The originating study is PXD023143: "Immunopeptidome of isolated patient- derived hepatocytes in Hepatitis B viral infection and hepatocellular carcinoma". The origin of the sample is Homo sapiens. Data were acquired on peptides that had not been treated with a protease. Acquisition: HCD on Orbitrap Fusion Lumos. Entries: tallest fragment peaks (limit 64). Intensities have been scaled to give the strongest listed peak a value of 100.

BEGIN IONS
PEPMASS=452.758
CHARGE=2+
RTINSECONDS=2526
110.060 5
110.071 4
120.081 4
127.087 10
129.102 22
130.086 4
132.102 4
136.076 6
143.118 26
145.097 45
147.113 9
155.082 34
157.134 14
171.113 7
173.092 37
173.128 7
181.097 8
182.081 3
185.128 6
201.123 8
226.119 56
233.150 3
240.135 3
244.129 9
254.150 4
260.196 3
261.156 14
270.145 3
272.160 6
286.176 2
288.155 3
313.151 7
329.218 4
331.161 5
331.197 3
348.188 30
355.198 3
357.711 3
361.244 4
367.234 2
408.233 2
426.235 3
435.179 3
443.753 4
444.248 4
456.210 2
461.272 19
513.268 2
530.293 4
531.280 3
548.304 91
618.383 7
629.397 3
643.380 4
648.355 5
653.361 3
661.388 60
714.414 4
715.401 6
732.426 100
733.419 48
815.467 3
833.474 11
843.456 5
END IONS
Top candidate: ATALSLSNK (99%)
Modified residues: none | Chemical formula: C38H69N11O14 | Calculated monoisotopic mass: 903.5025 Da | Matched intensity: 78% | From protein: Apolipoprotein B-100 (APOB, P04114) | Residues: 3396-3404 | Species: Homo sapiens | Observed mass: 903.501 Da | Order taken from the database: none
Peak assignments:
- y1-H2O, 129.102
- y1-NH3, 130.086
- a2, 145.097
- y1, 147.113
- b2-H2O, 155.082
- AL-CO internal, 157.134
- b2, 173.092
- LS-CO internal, 173.128
- AL internal, 185.128
- LS internal, 201.123
- b3-H2O, 226.119
- b3, 244.129
- ALS-H2O internal, 254.150
- y2, 261.156
- SLS-H2O internal, 270.145
- ALS internal, 272.160
- TAL internal, 286.176
- SLS internal, 288.155
- y3-NH3, 331.161
- y6 2+, 331.197
- y3, 348.188
- y7-H2O 2+, 357.711
- y8-H2O 2+, 408.233
- b5-H2O, 426.235
- p-H2O 2+, 443.753
- b5, 444.248
- y4, 461.272
- y5-H2O, 530.293
- y5-NH3, 531.280
- y5, 548.304
- y6-H2O, 643.380
- y6, 661.388
- y7-H2O, 714.414
- y7-NH3, 715.401
- y7, 732.426
- y8-H2O, 815.467
- y8, 833.474